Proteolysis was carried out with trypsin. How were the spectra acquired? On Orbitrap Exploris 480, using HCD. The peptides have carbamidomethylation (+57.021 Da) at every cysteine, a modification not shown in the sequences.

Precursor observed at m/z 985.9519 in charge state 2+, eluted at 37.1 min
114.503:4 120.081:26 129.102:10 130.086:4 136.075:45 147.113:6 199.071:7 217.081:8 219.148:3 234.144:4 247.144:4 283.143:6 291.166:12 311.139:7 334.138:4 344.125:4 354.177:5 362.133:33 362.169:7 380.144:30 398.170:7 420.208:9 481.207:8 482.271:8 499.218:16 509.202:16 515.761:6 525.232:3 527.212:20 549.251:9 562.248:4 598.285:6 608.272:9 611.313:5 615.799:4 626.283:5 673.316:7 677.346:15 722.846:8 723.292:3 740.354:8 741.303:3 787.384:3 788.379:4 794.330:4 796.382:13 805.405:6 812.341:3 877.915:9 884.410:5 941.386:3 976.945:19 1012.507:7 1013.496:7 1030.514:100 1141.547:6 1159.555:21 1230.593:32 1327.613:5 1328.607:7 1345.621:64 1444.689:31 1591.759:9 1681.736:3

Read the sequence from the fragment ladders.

A precursor at m/z 985.9519 with charge 2+ means a neutral mass of 1969.889 Da.

Here is the y series, read from the C-terminus and starting from water plus a proton (19.018):
y1 147.113: +128.095 = K
y2 234.144: +87.031 = S
y3 291.166: +57.022 = G
y4 420.208: +129.042 = E
y5 549.251: +129.043 = E
y6 677.346: +128.095 = K
y7 805.405: +128.059 = Q
y9 1030.514: +225.109 = tentatively P + Q, order unknown
y10 1159.555: +129.041 = tentatively E
y11 1230.593: +71.038 = A
y12 1345.621: +115.028 = D
y13 1444.689: +99.068 = V
y14 1591.759: +147.070 = F
Delta (MH+ - last y): 379.14 = an unassigned stretch

Here is the b series, read from the N-terminus and starting from a proton (1.007):
b2 217.081: +216.074 = tentatively D + T, or E + S, order unknown
b3 380.144: +163.063 = Y
b4 527.212: +147.068 = F
b5 626.283: +99.071 = V
b6 741.303: +115.020 = D
b7 812.341: +71.038 = A
b8 941.386: +129.045 = tentatively E

So far the sequence reads [gap 216.074]YFVDA[gap 129.045][gap 225.109]QKEEGSK, with masses in place of the unread parts.

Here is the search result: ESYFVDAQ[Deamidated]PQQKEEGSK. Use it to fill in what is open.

216.074 Da is ES, whose residues add up to 216.075.
129.045 Da is Q[Deamidated], whose residues add up to 129.043.
225.109 Da is PQ, whose residues add up to 225.111.
The whole peptide comes to 1969.891 Da, against 1969.889 measured.

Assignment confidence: 99%
Assigned peaks:
| m/z | ion |
|---|---|
| 1030.514 | y9 |
| 1345.621 | y12 |
| 136.075 | imm(Y) |
| 362.133 | b3-H2O |
| 1230.593 | y11 |
| 1444.689 | y13 |
| 380.144 | b3 |
| 120.081 | imm(F) |
| 1159.555 | y10 |
| 527.212 | b4 |
| 976.945 | precursor-H2O²⁺ |
| 509.202 | b4-H2O |
| 499.218 | a4 |
| 677.346 | y6 |
| 796.382 | y14²⁺ |
| 291.166 | y3 |
| 129.102 | y1-H2O |
| 877.915 | y15²⁺ |
| 1591.759 | y14 |
| 420.208 | y4 |
| 549.251 | y5 |
| 608.272 | b5-H2O |
| 740.354 | int. PQQKEE |
| 217.081 | b2 |
| 722.846 | y13²⁺ |
| 482.271 | int. PQQK |
| 1012.507 | y9-H2O |
| 1013.496 | y9-NH3 |
| 398.170 | int. SYF |
| 199.071 | b2-H2O |
| 311.139 | int. YF |
| 362.169 | int. FVD |
| 673.316 | y12²⁺ |
| 1328.607 | y12-H2O iso1 |
| 1141.547 | y10-H2O |
| 598.285 | a5 |
| 805.405 | y7 |
| 147.113 | y1 |
| 283.143 | int. YF-CO |
| 515.761 | y9²⁺ |
| 1327.613 | y12-H2O |
| 626.283 | b5 |
| 354.177 | int. PQQ |
| 611.313 | int. PQQKE |
| 794.330 | b7-H2O |
| 247.144 | int. FV |
| 234.144 | y2 |
| 788.379 | y7-NH3 |
| 130.086 | y1-NH3 |
| 615.799 | y11²⁺ |
| 525.232 | int. YFVD |
| 941.386 | b8 |
| 812.341 | b7 |
| 741.303 | b6 |
| 219.148 | int. FV-CO |
| 723.292 | b6-H2O |